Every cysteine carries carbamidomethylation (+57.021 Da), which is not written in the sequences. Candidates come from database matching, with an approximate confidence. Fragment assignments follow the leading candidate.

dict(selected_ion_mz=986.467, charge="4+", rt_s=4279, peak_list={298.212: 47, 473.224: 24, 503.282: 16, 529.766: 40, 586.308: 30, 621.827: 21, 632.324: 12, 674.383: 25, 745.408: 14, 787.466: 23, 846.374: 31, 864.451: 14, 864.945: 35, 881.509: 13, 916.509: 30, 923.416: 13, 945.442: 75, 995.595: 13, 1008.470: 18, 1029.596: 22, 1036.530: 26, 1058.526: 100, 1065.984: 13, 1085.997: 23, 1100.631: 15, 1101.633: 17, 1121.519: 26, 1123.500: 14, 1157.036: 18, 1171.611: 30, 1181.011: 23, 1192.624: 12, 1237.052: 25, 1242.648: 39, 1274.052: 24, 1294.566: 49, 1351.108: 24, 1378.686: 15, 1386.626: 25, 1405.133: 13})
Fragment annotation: nothing assigned
Assignment: unidentified

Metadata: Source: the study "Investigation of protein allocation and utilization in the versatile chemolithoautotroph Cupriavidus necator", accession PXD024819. This one is from Cupriavidus necator H16. The study asks how the chemolithoautotroph Cupriavidus necator H16 allocates its proteome across growth conditions. Cells were grown in chemostats limited by fructose, formate, succinate or ammonium, with the dilution (growth) rate raised stepwise from 0.05 to 0.25 per hour. Steady-state proteomes were quantified label-free and used to constrain a resource balance analysis model. Bead-beating lysis in urea/TEAB, DTT reduction, chloroacetamide alkylation, Lys-C and trypsin digestion, SPE cleanup; nanoLC C18 (50 cm) 90 min gradient on Q Exactive HF, data-dependent top-8 acquisition, label-free. Conditions of this sample: strain: H16 (DSM 428); genome: GCA_000009285.2; material: whole cells; setting: chemostat steady state; medium: minimal medium, ammonium limitation (fructose carbon source); dilution rate: 0.20 per hour. Enzymatic digestion was performed using trypsin. Tandem mass spectra were obtained on Q Exactive HF by means of HCD fragmentation.